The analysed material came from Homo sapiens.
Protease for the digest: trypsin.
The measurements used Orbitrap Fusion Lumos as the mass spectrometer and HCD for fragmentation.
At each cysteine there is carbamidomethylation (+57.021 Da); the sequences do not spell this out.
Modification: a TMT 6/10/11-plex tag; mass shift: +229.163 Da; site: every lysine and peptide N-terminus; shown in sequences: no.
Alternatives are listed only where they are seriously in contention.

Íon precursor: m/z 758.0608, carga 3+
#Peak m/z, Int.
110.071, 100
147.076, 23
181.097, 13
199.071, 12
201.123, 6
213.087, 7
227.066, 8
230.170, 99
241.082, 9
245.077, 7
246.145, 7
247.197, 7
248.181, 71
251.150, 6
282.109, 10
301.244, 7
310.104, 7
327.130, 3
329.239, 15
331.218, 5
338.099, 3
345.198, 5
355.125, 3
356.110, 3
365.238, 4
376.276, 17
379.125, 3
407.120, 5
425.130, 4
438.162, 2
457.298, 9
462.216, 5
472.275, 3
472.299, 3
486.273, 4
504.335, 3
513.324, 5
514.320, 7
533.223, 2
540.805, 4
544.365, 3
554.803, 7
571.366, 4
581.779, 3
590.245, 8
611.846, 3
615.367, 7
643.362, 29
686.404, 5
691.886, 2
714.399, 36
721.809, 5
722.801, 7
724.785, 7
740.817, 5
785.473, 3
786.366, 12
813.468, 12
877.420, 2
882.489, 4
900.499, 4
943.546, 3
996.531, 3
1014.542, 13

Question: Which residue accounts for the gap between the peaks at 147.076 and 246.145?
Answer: Gap: 99.069 | Match: valine (V) | Residue mass: 99.068

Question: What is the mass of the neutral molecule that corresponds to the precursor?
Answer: That works out to 2271.161 Da: (m/z − 1.00728) × 3.

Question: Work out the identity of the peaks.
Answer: [(230.17, "tag ion"), (714.40, "b(5)"), (643.36, "b(4)"), (147.08, "y(1)"), (329.24, "b(1)"), (1014.54, "b(8)"), (813.47, "b(6)"), (457.30, "b(2)"), (301.24, "a(1)"), (246.15, "y(2)"), (615.37, "a(4)"), (514.32, "b(3)"), (686.40, "a(5)"), (882.49, "b(7)-H2O"), (900.50, "b(7)"), (996.53, "b(8)-H2O"), (785.47, "a(6)")]

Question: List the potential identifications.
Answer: VQGEAVSNIQENTQTPTVQ
Match probability: 99%
Other possibilities: none close

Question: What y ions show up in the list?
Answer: y1 and y2.

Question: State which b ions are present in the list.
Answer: b1, b2, b3, b4, b5, b6, b7 and b8.

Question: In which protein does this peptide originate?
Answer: Nascent polypeptide-associated complex subunit alpha (NACA, Q13765), residues 145 to 163 (not unique: other genes encoding it, 1).

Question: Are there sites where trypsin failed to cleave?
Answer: No.